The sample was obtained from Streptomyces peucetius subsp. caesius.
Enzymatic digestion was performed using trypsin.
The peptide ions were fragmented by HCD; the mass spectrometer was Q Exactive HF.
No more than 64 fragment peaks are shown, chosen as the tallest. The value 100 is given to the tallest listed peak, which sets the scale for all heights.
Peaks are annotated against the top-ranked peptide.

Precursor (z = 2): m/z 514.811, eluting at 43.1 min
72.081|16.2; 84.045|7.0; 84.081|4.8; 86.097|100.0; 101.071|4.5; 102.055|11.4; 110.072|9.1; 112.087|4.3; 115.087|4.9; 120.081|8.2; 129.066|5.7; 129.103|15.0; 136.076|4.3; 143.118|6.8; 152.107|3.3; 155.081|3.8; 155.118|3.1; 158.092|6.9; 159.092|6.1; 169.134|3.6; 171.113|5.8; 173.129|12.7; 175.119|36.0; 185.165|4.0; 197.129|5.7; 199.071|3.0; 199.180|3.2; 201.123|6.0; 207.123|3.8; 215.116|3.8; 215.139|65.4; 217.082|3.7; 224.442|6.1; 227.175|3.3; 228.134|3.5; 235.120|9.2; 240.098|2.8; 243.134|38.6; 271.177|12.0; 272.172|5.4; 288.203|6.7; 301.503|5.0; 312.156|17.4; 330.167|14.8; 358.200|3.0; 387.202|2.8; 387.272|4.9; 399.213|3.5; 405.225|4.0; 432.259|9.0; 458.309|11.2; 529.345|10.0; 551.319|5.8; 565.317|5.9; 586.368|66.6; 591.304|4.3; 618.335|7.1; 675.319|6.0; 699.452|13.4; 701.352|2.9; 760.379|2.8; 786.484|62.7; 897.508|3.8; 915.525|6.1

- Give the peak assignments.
  175.119 y1+; 288.203 y2+; 387.272 y3+; 458.309 y4+; 529.345 y5+; 586.368 y6+; 699.452 y7+; 786.484 y8+; 915.525 y9+; 243.134 b2+; 330.167 b3+; 158.092 y1-NH3+; 271.177 y2-NH3+; 897.508 y9-H2O+; 312.156 b3-H2O+; 215.139 a2+; 101.071 internal-GA-CO; 129.066 internal-GA; 143.118 internal-LG-CO; 171.113 internal-LG; 173.129 internal-SL-CO; 199.071 internal-ES-H2O; 201.123 internal-SL; 217.082 internal-ES; 72.081 Imm-V; 84.045 Imm-E-H2O; 86.097 Imm-L/I; 102.055 Imm-E; 112.087 Imm-R-NH3

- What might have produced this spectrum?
  LESLGAAVLR
Confidence: firm
Other contenders: none found

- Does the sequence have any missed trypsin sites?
  None.

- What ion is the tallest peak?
  The peak at m/z 86.097 belongs to Imm-L/I, i.e. the immonium ion of leucine or isoleucine.

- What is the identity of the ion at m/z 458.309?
  That peak, m/z 458.309, is y4+: the last 4 residues (AVLR), charge 1+.